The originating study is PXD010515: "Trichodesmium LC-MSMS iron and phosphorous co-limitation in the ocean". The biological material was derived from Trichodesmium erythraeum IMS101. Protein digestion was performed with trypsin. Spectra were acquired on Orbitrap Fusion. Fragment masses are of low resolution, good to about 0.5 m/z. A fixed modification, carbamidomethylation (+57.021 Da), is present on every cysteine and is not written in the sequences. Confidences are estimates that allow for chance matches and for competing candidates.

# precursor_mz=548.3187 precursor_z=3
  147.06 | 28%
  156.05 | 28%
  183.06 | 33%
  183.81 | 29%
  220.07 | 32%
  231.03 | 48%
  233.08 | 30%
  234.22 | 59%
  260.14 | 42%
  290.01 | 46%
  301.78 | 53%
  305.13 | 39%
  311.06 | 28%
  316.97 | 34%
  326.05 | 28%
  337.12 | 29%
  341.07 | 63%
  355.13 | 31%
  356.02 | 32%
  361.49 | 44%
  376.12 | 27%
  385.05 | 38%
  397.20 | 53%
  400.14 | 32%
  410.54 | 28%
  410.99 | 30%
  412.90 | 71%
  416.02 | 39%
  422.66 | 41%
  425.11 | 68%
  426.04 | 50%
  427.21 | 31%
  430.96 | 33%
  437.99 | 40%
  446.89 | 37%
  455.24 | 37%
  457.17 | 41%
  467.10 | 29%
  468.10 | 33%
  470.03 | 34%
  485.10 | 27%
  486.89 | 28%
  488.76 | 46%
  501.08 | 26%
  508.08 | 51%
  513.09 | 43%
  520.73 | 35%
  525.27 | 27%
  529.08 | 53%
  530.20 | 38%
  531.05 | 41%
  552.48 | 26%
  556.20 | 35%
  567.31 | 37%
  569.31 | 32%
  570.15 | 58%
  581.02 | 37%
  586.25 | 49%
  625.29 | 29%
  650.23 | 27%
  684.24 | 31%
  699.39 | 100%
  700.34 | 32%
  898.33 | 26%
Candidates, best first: {"NFPITEELLLQVVK": "60%", "another sequence or form": "40%"}
Measured neutral mass: 1641.934 Da
Annotation:
| m/z | ion |
|---|---|
| 699.39 | y6 or b12++ |
| 234.22 | a2 |
| 147.06 | y1 |
| 650.23 | b11++ |